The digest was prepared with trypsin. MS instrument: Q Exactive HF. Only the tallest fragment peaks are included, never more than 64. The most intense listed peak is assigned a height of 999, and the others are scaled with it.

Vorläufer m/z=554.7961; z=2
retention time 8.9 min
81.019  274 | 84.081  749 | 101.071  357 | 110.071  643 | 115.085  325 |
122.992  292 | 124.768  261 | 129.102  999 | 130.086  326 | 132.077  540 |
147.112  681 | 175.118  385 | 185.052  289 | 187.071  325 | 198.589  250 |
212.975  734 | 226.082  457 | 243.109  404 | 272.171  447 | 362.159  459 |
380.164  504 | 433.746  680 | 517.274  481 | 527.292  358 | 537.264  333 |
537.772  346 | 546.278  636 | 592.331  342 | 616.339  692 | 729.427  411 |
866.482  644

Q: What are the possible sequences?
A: {"NQHLVNQQK": "99%"}

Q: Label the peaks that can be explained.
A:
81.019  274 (?) | 84.081  749 (K-NH3 immonium) | 101.071  357 (Q immonium) | 110.071  643 (H immonium) | 115.085  325 (?) |
122.992  292 (?) | 124.768  261 (?) | 129.102  999 (y1-H2O) | 130.086  326 (y1-NH3) | 132.077  540 (?) |
147.112  681 (y1) | 175.118  385 (?) | 185.052  289 (?) | 187.071  325 (?) | 198.589  250 (?) |
212.975  734 (?) | 226.082  457 (b2-NH3) | 243.109  404 (b2) | 272.171  447 (?) | 362.159  459 (b3-H2O) |
380.164  504 (b3) | 433.746  680 (y7++) | 517.274  481 (y4) | 527.292  358 (?) | 537.264  333 (?) |
537.772  346 (?) | 546.278  636 (precursor-NH3++) | 592.331  342 (b5) | 616.339  692 (y5) | 729.427  411 (y6) |
866.482  644 (y7)

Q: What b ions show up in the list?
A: b2, b3 and b5.

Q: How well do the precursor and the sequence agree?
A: Error in ppm: -0.8 (calculated m/z 554.7965).